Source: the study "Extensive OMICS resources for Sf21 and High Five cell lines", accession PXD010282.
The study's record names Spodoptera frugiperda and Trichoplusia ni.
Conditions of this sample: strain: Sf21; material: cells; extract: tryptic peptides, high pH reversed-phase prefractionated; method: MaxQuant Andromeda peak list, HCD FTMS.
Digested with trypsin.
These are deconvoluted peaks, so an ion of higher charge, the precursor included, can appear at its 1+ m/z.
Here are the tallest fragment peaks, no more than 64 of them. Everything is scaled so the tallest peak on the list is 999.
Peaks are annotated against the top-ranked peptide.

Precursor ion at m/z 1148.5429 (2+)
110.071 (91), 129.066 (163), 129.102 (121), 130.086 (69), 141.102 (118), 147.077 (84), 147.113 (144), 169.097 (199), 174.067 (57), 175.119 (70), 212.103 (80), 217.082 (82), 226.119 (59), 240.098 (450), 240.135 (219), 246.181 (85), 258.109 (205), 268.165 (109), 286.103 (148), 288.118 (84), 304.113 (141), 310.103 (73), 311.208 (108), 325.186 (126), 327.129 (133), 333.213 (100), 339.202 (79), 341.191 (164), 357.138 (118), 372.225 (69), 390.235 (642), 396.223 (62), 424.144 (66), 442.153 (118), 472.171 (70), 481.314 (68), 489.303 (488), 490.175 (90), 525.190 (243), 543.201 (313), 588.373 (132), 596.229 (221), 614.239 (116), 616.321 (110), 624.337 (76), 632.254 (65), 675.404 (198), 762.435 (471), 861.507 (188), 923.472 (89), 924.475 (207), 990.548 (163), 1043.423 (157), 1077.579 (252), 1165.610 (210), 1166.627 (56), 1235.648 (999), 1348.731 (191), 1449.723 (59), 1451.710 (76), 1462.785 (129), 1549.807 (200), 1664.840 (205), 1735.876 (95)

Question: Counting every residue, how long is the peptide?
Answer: 23 residues long.

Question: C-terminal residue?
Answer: K = lysine.

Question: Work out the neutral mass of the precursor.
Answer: A neutral mass of 2295.071 Da follows from (m/z − 1.00728) × 2.

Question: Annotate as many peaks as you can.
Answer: 147.113 is y1 +K, 246.181 is y2 +V, 333.213 is y3 +S, 390.235 is y4 +G, 489.303 is y5 +V, 588.373 is y6 +V, 675.404 is y7 +S, 762.435 is y8 +S, 861.507 is y9 +V, 990.548 is y10 +E, 1077.579 is y11 +S, 1235.648 is y13 +AS, 1348.731 is y14 +I, 1462.785 is y15 +N, 1549.807 is y16 +S, 1664.840 is y17 +D, 1735.876 is y18 +A, 258.109 is b2 +EQ, 632.254 is b6, 129.102 is y1-18, 130.086 is y1-17, 372.225 is y4-18, 240.098 is b2-18, 327.129 is b3-18, 442.153 is b4-18, 543.201 is b5-18, 614.239 is b6-18, 1043.423 is b10-18, 217.082 is int(DT), 286.103 is int(SDT-18), 288.118 is int(DTA), 304.113 is int(SDT)

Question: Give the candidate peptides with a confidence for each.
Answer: EQSDTADSNIASSEVSSVVGSVK (near certain)

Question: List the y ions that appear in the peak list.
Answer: y1, y2, y3, y4, y5, y6, y7, y8, y9, y10, y11, y13, y14, y15, y16, y17 and y18.